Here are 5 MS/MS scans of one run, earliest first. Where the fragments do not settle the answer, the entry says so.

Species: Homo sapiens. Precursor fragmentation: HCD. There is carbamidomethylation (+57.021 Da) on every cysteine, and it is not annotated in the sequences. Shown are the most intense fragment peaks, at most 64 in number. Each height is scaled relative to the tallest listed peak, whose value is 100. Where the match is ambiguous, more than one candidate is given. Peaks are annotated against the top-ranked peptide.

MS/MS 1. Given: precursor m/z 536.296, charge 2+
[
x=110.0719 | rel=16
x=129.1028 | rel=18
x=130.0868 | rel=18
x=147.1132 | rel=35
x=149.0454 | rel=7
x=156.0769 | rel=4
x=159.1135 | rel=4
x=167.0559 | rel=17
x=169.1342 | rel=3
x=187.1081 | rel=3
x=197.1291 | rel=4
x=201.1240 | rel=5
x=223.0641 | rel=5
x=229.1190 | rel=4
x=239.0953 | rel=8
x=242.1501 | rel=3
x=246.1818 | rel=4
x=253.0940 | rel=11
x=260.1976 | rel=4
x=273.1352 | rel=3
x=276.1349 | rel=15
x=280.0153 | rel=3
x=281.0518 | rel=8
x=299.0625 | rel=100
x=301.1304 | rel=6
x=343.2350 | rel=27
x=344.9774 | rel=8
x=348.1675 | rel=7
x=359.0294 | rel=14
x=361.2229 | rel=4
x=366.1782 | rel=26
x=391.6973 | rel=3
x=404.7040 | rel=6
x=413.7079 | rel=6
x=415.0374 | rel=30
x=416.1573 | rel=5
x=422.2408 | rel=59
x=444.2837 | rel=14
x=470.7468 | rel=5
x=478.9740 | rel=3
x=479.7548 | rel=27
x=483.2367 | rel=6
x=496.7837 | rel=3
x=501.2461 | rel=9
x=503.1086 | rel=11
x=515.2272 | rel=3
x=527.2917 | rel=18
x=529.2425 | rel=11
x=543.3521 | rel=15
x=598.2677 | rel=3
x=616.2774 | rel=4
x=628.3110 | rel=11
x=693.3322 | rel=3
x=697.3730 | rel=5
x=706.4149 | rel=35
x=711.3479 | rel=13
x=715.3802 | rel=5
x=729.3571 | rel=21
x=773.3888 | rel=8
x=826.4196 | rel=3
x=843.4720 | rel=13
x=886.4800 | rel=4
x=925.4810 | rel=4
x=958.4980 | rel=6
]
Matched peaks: 147.11 [y1 +K] | 246.18 [y2 +V] | 343.24 [y3 +P] | 444.28 [y4 +T] | 543.35 [y5 +V] | 706.41 [y6 +Y] | 843.47 [y7 +H] | 422.24 [y7++] | 958.50 [y8 +D] | 479.75 [y8++] | 229.12 [b2 +ID] | 366.18 [b3 +H] | 529.24 [b4 +Y] | 628.31 [b5 +V] | 729.36 [b6 +T] | 826.42 [b7 +P] | 413.71 [b7++] | 925.48 [b8 +V] | 129.10 [y1-H2O] | 130.09 [y1-NH3] | 470.75 [y8-H2O++] | 348.17 [b3-H2O] | 711.35 [b6-H2O] | 404.70 [b7-H2O++] | 201.12 [a2] | 501.25 [a4] | 527.29 [prec-H2O++] | 169.13 [PV-CO internal] | 197.13 [PV internal] | 253.09 [DH internal] | 273.14 [HY-CO internal] | 301.13 [HY internal] | 416.16 [DHY internal] | 515.23 [DHYV internal] | 110.07 [imm(H)]
Leading candidate: IDHYVTPVK
How sure: almost certain, 99%

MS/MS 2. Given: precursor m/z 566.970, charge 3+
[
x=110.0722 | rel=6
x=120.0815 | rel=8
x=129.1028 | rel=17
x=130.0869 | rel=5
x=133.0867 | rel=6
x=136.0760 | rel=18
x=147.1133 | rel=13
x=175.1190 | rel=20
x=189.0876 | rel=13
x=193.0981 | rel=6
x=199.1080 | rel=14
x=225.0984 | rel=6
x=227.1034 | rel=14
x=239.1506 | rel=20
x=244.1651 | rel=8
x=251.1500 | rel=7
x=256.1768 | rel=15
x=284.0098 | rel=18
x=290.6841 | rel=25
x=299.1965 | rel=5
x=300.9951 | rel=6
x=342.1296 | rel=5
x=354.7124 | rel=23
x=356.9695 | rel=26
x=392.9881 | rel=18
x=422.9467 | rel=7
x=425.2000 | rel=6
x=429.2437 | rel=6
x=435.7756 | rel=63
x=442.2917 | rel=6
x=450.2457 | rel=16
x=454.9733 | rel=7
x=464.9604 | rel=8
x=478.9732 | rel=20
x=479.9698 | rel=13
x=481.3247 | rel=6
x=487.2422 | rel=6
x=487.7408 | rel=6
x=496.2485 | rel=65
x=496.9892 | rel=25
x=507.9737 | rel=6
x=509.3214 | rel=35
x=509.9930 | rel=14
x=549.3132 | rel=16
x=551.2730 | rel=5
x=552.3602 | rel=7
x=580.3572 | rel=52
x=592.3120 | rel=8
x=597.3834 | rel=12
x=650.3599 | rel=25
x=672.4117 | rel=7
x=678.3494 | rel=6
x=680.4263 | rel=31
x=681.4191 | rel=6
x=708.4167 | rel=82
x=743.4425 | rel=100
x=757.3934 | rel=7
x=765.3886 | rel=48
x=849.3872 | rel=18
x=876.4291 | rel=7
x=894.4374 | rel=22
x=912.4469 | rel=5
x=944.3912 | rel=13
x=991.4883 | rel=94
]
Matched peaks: 175.12 [y1 +R] | 450.25 [y3 +QF] | 549.31 [y4 +V] | 650.36 [y5 +T] | 765.39 [y6 +D] | 894.44 [y7 +E] | 991.49 [y8 +P] | 496.25 [y8++] | 256.18 [b2 +VR] | 509.32 [b5 +PGV] | 580.36 [b6 +A] | 290.68 [b6++] | 708.42 [b7 +Q] | 354.71 [b7++] | 876.43 [y7-H2O] | 487.24 [y8-H2O++] | 487.74 [y8-NH3++] | 551.27 [y9-H2O++] | 239.15 [b2-NH3] | 481.32 [a5] | 552.36 [a6] | 680.43 [a7] | 199.11 [PE-CO internal] | 227.10 [PE internal] | 342.13 [PED internal] | 120.08 [imm(F)]
Leading candidate: VRPGVAQPEDTVQFR
How sure: almost certain, 99%

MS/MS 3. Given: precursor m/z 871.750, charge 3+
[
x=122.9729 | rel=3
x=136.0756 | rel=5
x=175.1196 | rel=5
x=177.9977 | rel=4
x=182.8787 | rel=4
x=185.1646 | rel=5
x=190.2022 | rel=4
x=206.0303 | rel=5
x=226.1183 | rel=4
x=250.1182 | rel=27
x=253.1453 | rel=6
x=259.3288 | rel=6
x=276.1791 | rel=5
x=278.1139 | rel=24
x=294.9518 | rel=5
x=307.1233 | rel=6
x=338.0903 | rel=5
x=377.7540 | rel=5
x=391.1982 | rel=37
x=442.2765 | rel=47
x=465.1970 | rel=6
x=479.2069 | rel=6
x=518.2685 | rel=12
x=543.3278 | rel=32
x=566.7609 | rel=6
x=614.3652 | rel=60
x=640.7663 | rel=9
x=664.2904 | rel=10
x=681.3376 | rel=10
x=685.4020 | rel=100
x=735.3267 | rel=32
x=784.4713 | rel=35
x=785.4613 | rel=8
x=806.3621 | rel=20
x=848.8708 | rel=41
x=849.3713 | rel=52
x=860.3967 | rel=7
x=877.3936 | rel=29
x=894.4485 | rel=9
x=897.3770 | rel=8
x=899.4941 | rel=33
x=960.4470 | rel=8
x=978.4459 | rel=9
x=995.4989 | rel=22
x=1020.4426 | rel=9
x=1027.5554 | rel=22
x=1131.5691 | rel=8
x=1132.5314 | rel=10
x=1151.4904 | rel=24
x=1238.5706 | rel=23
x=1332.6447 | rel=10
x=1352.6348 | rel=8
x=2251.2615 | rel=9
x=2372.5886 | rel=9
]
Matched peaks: 175.12 [y1 +R] | 442.28 [y4 +PVA] | 543.33 [y5 +T] | 614.37 [y6 +A] | 685.40 [y7 +A] | 784.47 [y8 +V] | 899.49 [y9 +D] | 1027.56 [y10 +Q] | 849.37 [b17-NH3++]
Leading candidate: LHTAAN(deam)AAATATETTCQDVAATPVAR
How sure: more likely than not, 75%
Close rivals: LHTAANAAATATETTCQDVAATPVAR picked at isotope +1 (less likely, 15%)

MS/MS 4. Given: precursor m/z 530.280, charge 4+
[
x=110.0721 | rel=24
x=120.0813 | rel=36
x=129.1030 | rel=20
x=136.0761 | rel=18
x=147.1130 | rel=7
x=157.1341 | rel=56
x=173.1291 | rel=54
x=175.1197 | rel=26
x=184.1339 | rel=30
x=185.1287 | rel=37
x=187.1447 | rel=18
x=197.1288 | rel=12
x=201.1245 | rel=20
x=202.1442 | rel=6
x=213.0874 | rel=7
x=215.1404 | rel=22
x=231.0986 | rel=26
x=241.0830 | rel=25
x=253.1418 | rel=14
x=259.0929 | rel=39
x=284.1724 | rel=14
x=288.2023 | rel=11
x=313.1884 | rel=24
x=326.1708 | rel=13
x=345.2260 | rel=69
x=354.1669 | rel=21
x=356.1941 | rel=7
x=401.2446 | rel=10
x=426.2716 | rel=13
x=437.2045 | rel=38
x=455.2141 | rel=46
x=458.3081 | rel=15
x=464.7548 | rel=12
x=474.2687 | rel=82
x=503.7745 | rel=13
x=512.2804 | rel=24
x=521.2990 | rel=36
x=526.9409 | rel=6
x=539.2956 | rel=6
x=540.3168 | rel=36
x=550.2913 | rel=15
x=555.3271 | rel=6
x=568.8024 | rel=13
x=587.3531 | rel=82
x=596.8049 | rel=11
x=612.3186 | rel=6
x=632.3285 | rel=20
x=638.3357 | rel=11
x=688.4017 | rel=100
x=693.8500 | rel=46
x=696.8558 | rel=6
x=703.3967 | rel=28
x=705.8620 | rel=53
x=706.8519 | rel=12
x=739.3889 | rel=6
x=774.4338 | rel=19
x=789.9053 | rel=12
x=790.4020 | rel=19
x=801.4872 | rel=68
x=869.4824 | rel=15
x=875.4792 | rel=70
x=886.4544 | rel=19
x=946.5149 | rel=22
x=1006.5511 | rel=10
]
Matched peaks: 175.12 [y1 +R] | 288.20 [y2 +I] | 345.23 [y3 +G] | 458.31 [y4 +L] | 703.40 [y6 +NM] | 774.43 [y7 +A] | 875.48 [y8 +T] | 946.51 [y9 +A] | 464.75 [y9-H2O++] | 521.30 [y10-H2O++] | 120.08 [imm(F)]
Leading candidate: QNPWTFERIATANMLGIR
How sure: highly likely, 90%
Probably mixed in: AIQINPAFADAHSNLASIHK (4+, m/z 530.28): 147.11 [y1] | 185.13 [b2] | 284.17 [y2] | 313.19 [b3] | 426.27 [b4] | 540.32 [b5] | 555.33 [y5] | 869.48 [y8] | 1006.55 [y9]

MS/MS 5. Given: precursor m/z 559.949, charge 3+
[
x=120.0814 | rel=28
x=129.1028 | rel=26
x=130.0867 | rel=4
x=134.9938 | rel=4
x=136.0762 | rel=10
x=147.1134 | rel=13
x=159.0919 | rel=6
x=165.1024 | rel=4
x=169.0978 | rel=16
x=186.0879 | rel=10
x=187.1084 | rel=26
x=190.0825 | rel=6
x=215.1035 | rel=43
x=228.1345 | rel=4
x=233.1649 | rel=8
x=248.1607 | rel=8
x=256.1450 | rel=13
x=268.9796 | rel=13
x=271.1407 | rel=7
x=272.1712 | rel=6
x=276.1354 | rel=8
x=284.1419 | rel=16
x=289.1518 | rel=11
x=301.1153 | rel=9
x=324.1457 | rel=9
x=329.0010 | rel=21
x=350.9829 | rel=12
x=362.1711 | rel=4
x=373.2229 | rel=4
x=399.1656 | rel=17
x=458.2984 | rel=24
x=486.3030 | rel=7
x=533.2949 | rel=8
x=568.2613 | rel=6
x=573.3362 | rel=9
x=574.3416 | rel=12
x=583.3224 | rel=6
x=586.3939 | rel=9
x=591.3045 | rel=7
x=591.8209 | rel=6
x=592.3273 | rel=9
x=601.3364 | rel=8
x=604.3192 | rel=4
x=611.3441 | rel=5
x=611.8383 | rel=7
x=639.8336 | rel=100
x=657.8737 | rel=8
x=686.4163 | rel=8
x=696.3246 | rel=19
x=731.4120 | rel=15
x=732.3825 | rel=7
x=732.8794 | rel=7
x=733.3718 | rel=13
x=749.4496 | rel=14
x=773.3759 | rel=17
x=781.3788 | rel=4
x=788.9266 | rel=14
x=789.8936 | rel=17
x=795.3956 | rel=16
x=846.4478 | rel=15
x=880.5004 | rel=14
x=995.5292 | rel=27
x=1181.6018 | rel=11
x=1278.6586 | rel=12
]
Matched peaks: 147.11 [y1 +K] | 248.16 [y2 +T] | 458.30 [y4 +PL] | 586.39 [y5 +K] | 749.45 [y6 +Y] | 880.50 [y7 +M] | 995.53 [y8 +D] | 1181.60 [y9 +W] | 591.30 [y9++] | 1278.66 [y10 +P] | 639.83 [y10++] | 732.38 [y12++ +GQ] | 789.89 [y13++ +D] | 215.10 [b2 +VD] | 129.10 [y1-H2O] | 130.09 [y1-NH3] | 781.38 [y13-NH3++] | 187.11 [a2] | 186.09 [GQ internal] | 256.15 [PW-CO internal] | 284.14 [PW internal] | 301.12 [DGQ internal] | 399.17 [PWD internal] | 136.08 [imm(Y)] | 159.09 [imm(W)] | 732.88 [y12++ isotope]
Leading candidate: VDGQPWDMYKPLTK
How sure: almost certain, 99%